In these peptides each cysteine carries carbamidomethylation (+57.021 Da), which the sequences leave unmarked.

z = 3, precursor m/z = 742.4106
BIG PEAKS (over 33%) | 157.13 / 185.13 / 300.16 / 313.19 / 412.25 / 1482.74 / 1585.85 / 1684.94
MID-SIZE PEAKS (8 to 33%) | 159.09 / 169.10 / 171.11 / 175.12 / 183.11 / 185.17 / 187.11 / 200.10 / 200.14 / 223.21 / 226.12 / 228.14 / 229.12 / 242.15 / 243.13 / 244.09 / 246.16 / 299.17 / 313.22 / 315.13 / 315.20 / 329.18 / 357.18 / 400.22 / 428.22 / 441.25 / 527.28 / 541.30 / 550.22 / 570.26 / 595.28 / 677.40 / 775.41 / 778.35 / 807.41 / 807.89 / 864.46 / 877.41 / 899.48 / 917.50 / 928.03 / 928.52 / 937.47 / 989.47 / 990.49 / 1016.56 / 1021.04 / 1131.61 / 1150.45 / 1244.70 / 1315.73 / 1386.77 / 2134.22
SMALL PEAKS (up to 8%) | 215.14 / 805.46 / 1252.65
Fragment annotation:
315.20  y3
412.25  y4
917.50  y8
1016.56  y9
1131.61  y10
1244.70  y11
1315.73  y12
1386.77  y13
1585.85  y15
928.03  y18^2+
1021.04  y20^2+
185.13  b2
300.16  b3
428.22  b5
541.30  b6
1684.94  b17
200.14  y2-H2O
157.13  a2
400.22  a5
169.10  internal-PA
171.11  internal-GI
200.10  internal-AQ
229.12  internal-LD
242.15  internal-AGI
244.09  internal-DAG
299.17  internal-VAQ
357.18  internal-LDAG
Peptide: ALDAGIVAQAALDVFTKEPPAK [firm, 99%]
Mods: none
Molecular formula: C101H165N25O31
Theoretical neutral mass: 2224.2103 Da
Precursor mass error: -0.2 ppm
From protein: D-3-phosphoglycerate dehydrogenase 1, chloroplastic (PGDH1, O49485)
Observed mass: 2224.210 Da

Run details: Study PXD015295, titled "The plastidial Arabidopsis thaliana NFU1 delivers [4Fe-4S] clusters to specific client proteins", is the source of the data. Species of origin: Arabidopsis thaliana. Sample details: material: seedlings; time: 14 days; extract: anti-GFP co-immunoprecipitate. The peptides come from proteins digested with trypsin. Spectrometer: Q Exactive. The software merged each recognised isotope cluster into one peak at charge 1.